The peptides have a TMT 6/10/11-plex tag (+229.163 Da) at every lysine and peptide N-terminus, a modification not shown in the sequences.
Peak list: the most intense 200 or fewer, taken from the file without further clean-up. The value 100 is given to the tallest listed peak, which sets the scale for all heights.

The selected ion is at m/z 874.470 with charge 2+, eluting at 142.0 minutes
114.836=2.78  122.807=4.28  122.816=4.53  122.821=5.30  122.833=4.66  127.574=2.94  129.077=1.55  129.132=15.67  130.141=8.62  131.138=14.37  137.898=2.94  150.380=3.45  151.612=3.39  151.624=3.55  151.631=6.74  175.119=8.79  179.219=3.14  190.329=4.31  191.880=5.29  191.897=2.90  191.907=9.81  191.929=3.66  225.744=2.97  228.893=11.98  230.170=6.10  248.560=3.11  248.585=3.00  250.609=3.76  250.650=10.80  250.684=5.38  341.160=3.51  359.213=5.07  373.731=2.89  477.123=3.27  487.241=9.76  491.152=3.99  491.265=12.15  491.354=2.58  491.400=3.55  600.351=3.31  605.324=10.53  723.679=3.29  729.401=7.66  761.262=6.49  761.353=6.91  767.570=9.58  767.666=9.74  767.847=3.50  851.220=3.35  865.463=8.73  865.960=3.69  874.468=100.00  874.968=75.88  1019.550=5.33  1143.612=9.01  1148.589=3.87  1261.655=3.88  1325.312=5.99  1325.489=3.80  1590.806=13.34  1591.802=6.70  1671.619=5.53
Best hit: EQLESVLDTLTDR (99%)
Chemical formula: C71[13C]4H127N18[15N]O28
Calculated mass: 1746.9202 Da
Matched intensity: 55%
Bonds covered: 6 of 12
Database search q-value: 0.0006
Precursor neutral mass: 1746.925 Da
Peak labels: 874.468 = precursor 2+ | 874.968 = precursor 2+ isotope | 129.132 = tag reporter | 131.138 = tag reporter | 605.324 = y5 | 1143.612 = b8 | 175.119 = y1 | 865.463 = precursor-H2O 2+ | 130.141 = tag reporter | 729.401 = b4 | 230.170 = whole tag | 1019.550 = y9 | 359.213 = b1 | 1261.655 = y11 | 1148.589 = y10 | 865.960 = precursor-H2O 2+ isotope | 600.351 = b3

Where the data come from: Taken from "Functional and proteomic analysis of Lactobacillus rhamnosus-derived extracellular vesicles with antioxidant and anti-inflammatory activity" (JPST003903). The sample was taken from Lacticaseibacillus rhamnosus. Recorded for this sample: strain: BS-Pro-8 (KCTC 15876BP); material: bacterial vesicles (extracellular vesicles and cell-derived vesicles, pooled); method: TMT 6-plex, nano-LC C18, Orbitrap Exploris 480; tmt channels: extracellular vesicles and cell-derived vesicles. Proteolysis: trypsin. MS/MS fragmentation: HCD.